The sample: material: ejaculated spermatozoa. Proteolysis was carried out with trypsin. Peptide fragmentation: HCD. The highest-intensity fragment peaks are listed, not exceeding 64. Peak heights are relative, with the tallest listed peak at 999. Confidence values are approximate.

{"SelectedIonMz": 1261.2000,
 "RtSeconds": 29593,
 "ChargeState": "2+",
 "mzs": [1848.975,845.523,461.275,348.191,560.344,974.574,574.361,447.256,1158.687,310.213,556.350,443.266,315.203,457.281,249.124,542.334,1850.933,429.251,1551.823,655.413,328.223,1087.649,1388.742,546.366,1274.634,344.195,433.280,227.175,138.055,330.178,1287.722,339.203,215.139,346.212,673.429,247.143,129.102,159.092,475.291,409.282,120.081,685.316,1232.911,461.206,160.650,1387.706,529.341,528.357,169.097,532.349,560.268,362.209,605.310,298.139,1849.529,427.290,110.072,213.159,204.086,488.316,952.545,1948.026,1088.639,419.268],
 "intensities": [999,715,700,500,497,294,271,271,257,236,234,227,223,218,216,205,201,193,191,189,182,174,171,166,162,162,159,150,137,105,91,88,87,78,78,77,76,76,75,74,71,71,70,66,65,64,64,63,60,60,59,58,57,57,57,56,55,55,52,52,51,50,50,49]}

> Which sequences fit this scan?
ILTFVVPAEYTEALEPLFSIIR
Posterior probability: 99%
Lower-ranked matches: n/a

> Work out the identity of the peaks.
488.316	y4
845.523	y7
974.574	y8
1087.649	y9
1158.687	y10
1287.722	y11
1551.823	y13
1848.975	y16
1948.026	y17
227.175	b2
328.223	b3
475.291	b4
574.361	b5
673.429	b6
310.213	b3-18
457.281	b4-18
556.350	b5-18
655.413	b6-18
952.545	b9-18
546.366	a5
169.097	int. PA
215.139	int. LT
247.143	int. FV
249.124	int. TF
298.139	int. PAE
344.195	int. LTF-18
346.212	int. FVV
348.191	int. TFV
362.209	int. LTF
443.266	int. FVVP
461.206	int. PAEY
461.275	int. LTFV
120.081	imm(F)

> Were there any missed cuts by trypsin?
Zero missed sites.

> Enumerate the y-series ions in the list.
y4, y7, y8, y9, y10, y11, y13, y16 and y17.

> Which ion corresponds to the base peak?
m/z 1848.975 is identified as y16, representing the last 16 residues (PAEYTEALEPLFSIIR), charge 1+.

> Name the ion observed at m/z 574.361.
m/z 574.361 is assigned as b5, that is, the first 5 residues (ILTFV), charge 1+.